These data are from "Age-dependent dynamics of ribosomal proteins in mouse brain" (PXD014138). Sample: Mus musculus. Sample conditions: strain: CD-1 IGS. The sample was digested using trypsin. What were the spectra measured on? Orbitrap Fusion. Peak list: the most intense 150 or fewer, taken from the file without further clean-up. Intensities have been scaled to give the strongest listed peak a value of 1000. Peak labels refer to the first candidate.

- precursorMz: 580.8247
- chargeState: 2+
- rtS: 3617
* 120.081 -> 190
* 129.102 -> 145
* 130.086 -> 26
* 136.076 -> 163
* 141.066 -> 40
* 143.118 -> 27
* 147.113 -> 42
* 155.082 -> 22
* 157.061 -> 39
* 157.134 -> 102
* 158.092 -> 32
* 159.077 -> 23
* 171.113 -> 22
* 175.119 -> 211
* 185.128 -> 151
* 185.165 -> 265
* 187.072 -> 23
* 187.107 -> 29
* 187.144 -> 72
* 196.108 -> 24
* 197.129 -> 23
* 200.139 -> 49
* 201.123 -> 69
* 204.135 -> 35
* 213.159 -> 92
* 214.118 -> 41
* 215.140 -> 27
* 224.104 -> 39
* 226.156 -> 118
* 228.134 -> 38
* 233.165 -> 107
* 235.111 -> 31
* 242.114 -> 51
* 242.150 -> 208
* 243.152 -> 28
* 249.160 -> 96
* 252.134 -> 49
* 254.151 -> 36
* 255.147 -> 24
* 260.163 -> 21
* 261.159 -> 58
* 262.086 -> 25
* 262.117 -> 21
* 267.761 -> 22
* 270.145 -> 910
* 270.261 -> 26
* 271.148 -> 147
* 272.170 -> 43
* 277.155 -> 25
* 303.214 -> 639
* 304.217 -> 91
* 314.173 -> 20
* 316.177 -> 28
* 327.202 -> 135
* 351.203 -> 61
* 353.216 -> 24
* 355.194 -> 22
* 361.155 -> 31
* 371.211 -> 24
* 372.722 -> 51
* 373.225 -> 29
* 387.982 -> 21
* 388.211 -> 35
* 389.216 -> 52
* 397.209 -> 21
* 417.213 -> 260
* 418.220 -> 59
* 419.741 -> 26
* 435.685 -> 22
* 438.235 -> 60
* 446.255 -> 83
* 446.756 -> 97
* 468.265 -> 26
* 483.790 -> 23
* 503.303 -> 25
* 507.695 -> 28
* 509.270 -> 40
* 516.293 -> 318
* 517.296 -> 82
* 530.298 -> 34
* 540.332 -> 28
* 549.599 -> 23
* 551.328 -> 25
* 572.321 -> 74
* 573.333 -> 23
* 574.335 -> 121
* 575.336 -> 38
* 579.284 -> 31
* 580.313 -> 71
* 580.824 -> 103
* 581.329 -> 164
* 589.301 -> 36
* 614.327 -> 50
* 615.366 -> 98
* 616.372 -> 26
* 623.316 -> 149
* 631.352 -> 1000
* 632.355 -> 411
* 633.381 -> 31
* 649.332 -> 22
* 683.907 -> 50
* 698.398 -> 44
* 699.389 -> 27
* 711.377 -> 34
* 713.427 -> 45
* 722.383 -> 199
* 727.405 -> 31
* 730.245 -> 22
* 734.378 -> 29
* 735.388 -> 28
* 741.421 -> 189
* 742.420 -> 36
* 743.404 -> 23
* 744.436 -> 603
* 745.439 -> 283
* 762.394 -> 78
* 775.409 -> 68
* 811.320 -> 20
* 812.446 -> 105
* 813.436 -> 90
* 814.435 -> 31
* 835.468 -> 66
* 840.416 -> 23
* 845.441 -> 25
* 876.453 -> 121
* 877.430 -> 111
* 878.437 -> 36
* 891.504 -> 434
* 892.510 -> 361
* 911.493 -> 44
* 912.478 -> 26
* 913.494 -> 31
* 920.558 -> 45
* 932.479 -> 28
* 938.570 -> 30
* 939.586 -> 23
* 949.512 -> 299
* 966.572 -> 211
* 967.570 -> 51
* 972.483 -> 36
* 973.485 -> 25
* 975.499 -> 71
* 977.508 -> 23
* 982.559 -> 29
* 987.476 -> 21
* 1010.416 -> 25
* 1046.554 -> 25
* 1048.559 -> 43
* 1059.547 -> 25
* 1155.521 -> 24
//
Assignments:
| m/z | ion |
|---|---|
| 175.119 | y1 |
| 303.214 | y2 |
| 574.335 | y5 |
| 631.352 | y6 |
| 316.177 | y6^2 |
| 744.436 | y7 |
| 372.722 | y7^2 |
| 891.504 | y8 |
| 446.255 | y8^2 |
| 157.061 | b1 |
| 270.145 | b2 |
| 417.213 | b3 |
| 530.298 | b4 |
| 743.404 | b7 |
| 158.092 | y1-NH3 |
| 614.327 | y6-NH3 |
| 727.405 | y7-NH3 |
| 252.134 | b2-H2O |
| 242.150 | a2 |
| 389.216 | a3 |
| 580.824 | precursor^2 |
| 143.118 | int(LG-CO) |
| 171.113 | int(LG) |
| 214.118 | int(GGV) |
| 228.134 | int(LGG) |
| 233.165 | int(IF-CO) |
| 261.159 | int(IF) |
| 327.202 | int(LGGV) |
| 120.081 | F immonium |
| 243.152 | a2 M+1 |
| 271.148 | b2 M+1 |
| 304.217 | y2 M+1 |
| 373.225 | y7^2 M+1 |
| 418.220 | b3 M+1 |
| 575.336 | y5 M+1 |
| 632.355 | y6 M+1 |
| 745.439 | y7 M+1 |
| 892.510 | y8 M+1 |
Ranked matches:
- [+27.9949]-QIFLGGVDKR (90%)
Formula: C52H85N15O15; Calculated mass: 1159.6350 Da; Precursor error: -0.1 ppm; From protein: ADP/ATP translocase 2 (Slc25a5, P51881); Residues whose order the peaks leave open: G6-V7